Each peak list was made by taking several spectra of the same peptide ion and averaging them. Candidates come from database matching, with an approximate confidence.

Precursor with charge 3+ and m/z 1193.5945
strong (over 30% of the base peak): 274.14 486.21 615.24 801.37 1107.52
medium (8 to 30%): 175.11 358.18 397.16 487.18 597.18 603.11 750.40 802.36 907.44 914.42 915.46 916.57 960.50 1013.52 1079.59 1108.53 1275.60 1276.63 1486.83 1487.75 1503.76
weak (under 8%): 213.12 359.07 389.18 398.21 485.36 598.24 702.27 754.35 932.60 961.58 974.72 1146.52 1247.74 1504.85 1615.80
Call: SITEYRPLFPAIDFSLIENDEDVLWEPDVR
Confidence: 99%
Lower-ranked matches: n/a
Mods: none
Elemental formula: C164H244N38O52
Explained intensity: 79%
Bonds covered: 15 of 29
Order taken from the database: S1-R6, P7-L8, I12-D13, F14-I17, E18-D22
Fragment ions: y1 = 175.11, y2 = 274.14, y3 = 389.18, y4 = 486.21, y5 = 615.24, y6 = 801.37, y7 = 914.42, y8 = 1013.52, y13 = 1615.80, b6 = 750.40, b8 = 960.50, b9 = 1107.52, b10 2+ = 603.11, b11 = 1275.60, b13 = 1503.76, y5-H2O = 597.18, a8 = 932.60, a9 = 1079.59, a11 = 1247.74, b13-NH3 or y12 = 1486.83, y4 isotope = 487.18, y6 isotope = 802.36, b8 isotope = 961.58, b9 isotope = 1108.53, b13 isotope = 1504.85

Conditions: The sample comes from Zea mays. Fragmentation = HCD. Low-resolution MS/MS; allow 0.5 m/z on fragment masses.